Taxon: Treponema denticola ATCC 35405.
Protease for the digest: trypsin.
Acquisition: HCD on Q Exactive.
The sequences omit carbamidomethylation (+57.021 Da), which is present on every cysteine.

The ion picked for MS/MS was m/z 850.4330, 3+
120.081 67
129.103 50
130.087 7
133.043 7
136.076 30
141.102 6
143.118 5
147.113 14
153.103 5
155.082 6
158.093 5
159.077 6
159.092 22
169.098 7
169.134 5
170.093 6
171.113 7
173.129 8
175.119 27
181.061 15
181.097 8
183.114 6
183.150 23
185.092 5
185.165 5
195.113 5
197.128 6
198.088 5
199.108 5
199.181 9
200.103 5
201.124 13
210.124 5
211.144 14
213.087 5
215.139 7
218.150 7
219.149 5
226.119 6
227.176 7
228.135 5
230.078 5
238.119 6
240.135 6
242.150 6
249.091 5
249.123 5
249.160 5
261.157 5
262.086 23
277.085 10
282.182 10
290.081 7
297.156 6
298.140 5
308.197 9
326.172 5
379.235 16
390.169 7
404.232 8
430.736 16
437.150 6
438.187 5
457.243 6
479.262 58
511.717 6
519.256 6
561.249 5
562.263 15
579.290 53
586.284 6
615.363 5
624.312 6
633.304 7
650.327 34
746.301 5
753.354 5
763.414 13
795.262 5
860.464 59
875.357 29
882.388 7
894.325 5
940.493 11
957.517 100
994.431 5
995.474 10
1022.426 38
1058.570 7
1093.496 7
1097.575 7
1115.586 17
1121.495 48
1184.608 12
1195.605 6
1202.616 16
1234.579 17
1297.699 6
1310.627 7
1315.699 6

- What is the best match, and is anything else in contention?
  KVNDECEFVILSGTPPIAPGSYR
Reliability: confident, 99%

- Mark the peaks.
  120.081 → imm. F
133.043 → imm. C(cam)
136.076 → imm. Y
141.102 → int(AP-CO)
155.082 → int(PG)
158.093 → y1-NH3
159.077 → int(GT)
169.098 → int(AP)
171.113 → int(TP-CO)
173.129 → int(LS-CO)
175.119 → y1
181.097 → int(TP-H2O)
183.114 → int(LS-H2O)
195.113 → int(PP)
199.108 → int(TP)
199.181 → int(IL-CO)
201.124 → int(LS)
211.144 → b2-NH3
226.119 → int(APG)
227.176 → int(IL)
230.078 → int(ND)
262.086 → int(EC-CO)
282.182 → int(PIA)
290.081 → int(EC)
308.197 → int(PPI)
379.235 → int(PPIA)
430.736 → y8++
437.150 → int(CEF)
438.187 → b7++
457.243 → b4
479.262 → y9++
511.717 → b8++
561.249 → b9++
562.263 → y5-NH3
579.290 → y5
586.284 → b5
633.304 → y6-NH3
650.327 → y6
763.414 → y7
860.464 → y8
875.357 → b7
940.493 → y9-NH3
957.517 → y9
994.431 → a8
1022.426 → b8
1058.570 → y10
1093.496 → a9
1097.575 → y11-H2O
1115.586 → y11
1121.495 → b9
1184.608 → y12-H2O
1202.616 → y12
1234.579 → b10
1297.699 → y13-H2O
1315.699 → y13